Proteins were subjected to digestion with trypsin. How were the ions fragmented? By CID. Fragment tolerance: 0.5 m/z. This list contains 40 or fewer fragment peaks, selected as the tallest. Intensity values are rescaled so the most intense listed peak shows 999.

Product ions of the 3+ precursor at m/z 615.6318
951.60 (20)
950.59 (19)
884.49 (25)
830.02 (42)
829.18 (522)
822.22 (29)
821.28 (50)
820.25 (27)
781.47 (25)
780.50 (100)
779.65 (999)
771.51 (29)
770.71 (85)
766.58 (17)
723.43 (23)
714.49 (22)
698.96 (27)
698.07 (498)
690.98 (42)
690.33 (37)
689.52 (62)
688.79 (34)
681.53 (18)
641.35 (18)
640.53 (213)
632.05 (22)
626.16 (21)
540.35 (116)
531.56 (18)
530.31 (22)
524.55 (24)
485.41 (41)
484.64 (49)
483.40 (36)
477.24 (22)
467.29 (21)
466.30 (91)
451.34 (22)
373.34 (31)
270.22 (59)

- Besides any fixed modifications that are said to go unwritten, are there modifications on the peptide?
  Yes. Modification list: carbamidomethylation on K9.

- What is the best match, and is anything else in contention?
  STVYDSINK(+57.02)GQEGSFR
Match confidence: 0.85
Also possible: none of these (0.15)

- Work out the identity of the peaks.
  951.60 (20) ?
950.59 (19) ?
884.49 (25) ?
830.02 (42) ?
829.18 (522) y14^2
822.22 (29) ?
821.28 (50) ?
820.25 (27) ?
781.47 (25) ?
780.50 (100) ?
779.65 (999) y13^2
771.51 (29) ?
770.71 (85) y13-H2O^2 or y13-NH3^2
766.58 (17) ?
723.43 (23) y6
714.49 (22) ?
698.96 (27) ?
698.07 (498) y12^2
690.98 (42) ?
690.33 (37) ?
689.52 (62) ?
688.79 (34) ?
681.53 (18) ?
641.35 (18) ?
640.53 (213) y11^2
632.05 (22) ?
626.16 (21) ?
540.35 (116) y9^2
531.56 (18) ?
530.31 (22) ?
524.55 (24) ?
485.41 (41) ?
484.64 (49) ?
483.40 (36) y8^2
477.24 (22) ?
467.29 (21) y4 M+1
466.30 (91) y4
451.34 (22) b4
373.34 (31) ?
270.22 (59) b3-H2O

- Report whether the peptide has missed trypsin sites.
  There are none.